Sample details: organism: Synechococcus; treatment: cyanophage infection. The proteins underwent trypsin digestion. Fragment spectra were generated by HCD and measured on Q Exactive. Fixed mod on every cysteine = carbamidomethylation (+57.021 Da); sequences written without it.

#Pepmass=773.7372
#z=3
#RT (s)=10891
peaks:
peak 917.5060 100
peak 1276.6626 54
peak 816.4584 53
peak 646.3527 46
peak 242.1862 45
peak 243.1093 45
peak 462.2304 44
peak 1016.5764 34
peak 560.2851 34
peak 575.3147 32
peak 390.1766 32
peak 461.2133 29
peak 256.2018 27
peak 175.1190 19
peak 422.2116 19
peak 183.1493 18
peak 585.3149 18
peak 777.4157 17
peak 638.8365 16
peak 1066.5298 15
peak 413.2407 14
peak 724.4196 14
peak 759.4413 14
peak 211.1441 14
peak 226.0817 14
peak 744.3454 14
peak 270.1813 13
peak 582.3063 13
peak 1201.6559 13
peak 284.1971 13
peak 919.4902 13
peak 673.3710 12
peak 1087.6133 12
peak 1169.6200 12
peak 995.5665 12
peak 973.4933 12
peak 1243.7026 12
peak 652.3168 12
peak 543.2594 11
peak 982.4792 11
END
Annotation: 462.2304 y5 | 575.3147 y6 +L | 646.3527 y7 +A | 759.4413 y8 +I | 816.4584 y9 +G | 917.5060 y10 +T | 1016.5764 y11 +V | 1087.6133 y12 +A | 1201.6559 y13 +N | 243.1093 b2 +NQ | 390.1766 b3 +F | 461.2133 b4 +A | 560.2851 b5 +V | 673.3710 b6 +L | 226.0817 b2-NH3 | 543.2594 b5-NH3 | 284.1971 internal-AVL
Likeliest peptide: NQFAVLTN(+0.98)GTANAVTGIALGGSNK (prob. 90%)
Molecular formula: C99H163N29O35
Theoretical neutral mass: 2318.1866 Da
Bonds covered: 14 of 23
Observed mass: 2318.190 Da